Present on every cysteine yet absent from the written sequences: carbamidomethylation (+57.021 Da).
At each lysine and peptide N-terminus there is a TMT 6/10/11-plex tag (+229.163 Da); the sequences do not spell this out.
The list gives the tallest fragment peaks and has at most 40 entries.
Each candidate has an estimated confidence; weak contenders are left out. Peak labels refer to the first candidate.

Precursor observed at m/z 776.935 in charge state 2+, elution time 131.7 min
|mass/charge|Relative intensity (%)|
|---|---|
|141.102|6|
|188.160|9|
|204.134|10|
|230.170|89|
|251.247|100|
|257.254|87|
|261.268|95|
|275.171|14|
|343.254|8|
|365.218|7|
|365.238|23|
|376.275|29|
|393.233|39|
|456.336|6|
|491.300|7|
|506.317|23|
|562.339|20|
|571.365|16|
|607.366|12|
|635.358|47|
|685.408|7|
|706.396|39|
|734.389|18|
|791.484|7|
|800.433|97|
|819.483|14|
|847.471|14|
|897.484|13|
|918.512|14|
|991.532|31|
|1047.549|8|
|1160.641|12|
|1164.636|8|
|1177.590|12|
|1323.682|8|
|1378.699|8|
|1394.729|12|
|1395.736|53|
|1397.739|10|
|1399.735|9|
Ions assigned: y1 +K (376.275); y2 +D (491.300); y3 +A (562.339); y5 +GD (734.389); y6 +L (847.471); y7 +A (918.512); y8 +E (1047.549); y9 +L (1160.641); b1 +Y (393.233); b2 +L (506.317); b3 +E (635.358); b4 +A (706.396); b5 +L (819.483); b7 +GD (991.532); b9 +AD (1177.590); a1 (365.238); a3 (607.366); a5 (791.484); cleaved tag (230.170)
Best candidate: YLEALGDADK
Conf.: confident, 99%
Next best: none in contention
Mods: only the fixed ones
Chemical formula: C64[13C]8H115N13[15N]2O22
Explained intensity: 44%
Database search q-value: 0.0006
Protein's organism: Mytilus galloprovincialis
Observed mass: 1551.855 Da
Residues the ladder does not order: G6-D7

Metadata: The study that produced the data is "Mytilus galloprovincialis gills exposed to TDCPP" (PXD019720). Species of origin: Mytilus galloprovincialis. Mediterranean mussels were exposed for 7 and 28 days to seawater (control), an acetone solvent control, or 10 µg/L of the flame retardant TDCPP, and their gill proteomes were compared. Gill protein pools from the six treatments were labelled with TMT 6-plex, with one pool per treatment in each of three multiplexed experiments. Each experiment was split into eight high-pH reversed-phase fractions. Conditions of this sample: run type: fraction series; material: gills; mixed conditions: control, solvent control (acetone) and TDCPP 10 µg/L at 7 and 28 days; extract: high pH reversed-phase peptide fraction; fraction: fraction 3. The sample was digested using trypsin. Instrument | LTQ Orbitrap Elite.